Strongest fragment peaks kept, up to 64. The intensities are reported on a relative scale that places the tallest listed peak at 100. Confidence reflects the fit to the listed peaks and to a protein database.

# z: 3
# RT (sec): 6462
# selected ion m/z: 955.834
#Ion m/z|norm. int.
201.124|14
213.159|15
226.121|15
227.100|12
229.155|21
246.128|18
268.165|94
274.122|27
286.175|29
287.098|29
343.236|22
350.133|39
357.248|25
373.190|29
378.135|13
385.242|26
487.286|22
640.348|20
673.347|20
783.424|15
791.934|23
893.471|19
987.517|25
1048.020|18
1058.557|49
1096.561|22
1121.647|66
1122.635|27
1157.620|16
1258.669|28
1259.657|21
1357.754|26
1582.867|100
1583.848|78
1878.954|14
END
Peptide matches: {"ATLVC(cam)LISDFYPGAVTVAWKADGSPVK": "90%"}
Mods: carbamidomethylation on C5; Formula: C132H205N31O38S; Calculated mass: 2864.4783 Da; Matched intensity: 69%; Cleavages seen: 12 of 26; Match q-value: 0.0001; Neutral mass: 2864.480 Da; Order taken from the database: A1-L3, C5-I7, S8-Y11, P12-A14, W19-K20, A21-D22, G23-S24, P25-K27
Peak identities: 201.124 = internal-IS, 213.159 = internal-LV, 229.155 = y2-NH3, 268.165 = b3-H2O, 274.122 = internal-C(cam)L, 286.175 = b3, 343.236 = y3, 350.133 = internal-SDF, 357.248 = a4, 373.190 = internal-LVC(cam), 385.242 = b4, 487.286 = y5, 640.348 = b6-H2O, 673.347 = y7, 783.424 = y8-H2O, 791.934 = y16^2+, 987.517 = y9, 1048.020 = y20^2+, 1058.557 = y10, 1157.620 = y11, 1258.669 = y12, 1357.754 = y13, 1582.867 = y16, 1878.954 = b18

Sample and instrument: Organism(s): Homo sapiens. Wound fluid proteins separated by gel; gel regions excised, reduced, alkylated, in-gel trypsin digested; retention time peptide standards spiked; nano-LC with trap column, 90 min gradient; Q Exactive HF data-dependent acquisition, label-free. Recorded for this sample: material: wound fluid; clinical group: fingertip amputation wound; treatment: silicone finger cap. Cleavage enzyme: trypsin. Measured on Q Exactive HF.